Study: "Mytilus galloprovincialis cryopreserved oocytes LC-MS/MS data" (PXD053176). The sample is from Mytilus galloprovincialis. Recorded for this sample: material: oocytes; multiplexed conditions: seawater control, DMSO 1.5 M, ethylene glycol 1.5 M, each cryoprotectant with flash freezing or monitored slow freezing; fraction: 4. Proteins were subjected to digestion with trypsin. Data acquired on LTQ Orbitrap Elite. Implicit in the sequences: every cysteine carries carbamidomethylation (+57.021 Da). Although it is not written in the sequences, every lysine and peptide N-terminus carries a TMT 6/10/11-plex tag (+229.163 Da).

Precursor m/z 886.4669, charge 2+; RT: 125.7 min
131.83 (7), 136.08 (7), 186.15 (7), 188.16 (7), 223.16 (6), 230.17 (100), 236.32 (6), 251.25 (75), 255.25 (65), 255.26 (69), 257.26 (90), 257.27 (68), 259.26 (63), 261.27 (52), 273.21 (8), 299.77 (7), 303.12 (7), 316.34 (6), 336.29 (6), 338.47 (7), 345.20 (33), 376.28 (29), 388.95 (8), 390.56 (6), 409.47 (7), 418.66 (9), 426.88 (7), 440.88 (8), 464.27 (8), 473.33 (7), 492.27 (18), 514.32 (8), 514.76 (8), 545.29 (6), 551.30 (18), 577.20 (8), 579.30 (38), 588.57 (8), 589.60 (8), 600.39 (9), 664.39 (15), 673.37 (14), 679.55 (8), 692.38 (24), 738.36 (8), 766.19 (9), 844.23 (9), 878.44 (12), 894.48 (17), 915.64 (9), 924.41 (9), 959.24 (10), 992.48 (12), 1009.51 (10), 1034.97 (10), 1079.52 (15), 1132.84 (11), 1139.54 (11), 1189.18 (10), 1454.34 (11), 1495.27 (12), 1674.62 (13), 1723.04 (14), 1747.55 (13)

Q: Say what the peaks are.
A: 230.17 intact tag | 345.20 b1+ | 376.28 y1+ | 464.27 a2+ | 492.27 b2+ | 551.30 a3+ | 579.30 b3+ | 692.38 b4+ | 878.44 b6+ | 894.48 y5+ | 992.48 b7+ | 1009.51 y6+ | 1139.54 b8+

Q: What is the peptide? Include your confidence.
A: DFSIAN[Deamidated]NFEQK (0.99)

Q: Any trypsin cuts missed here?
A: No.

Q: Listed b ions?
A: b1, b2, b3, b4, b6, b7 and b8.

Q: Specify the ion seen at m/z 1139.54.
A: m/z 1139.54, ion b8+, the first 8 residues (DFSIANNF), charge 1+.

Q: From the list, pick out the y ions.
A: y1, y5 and y6.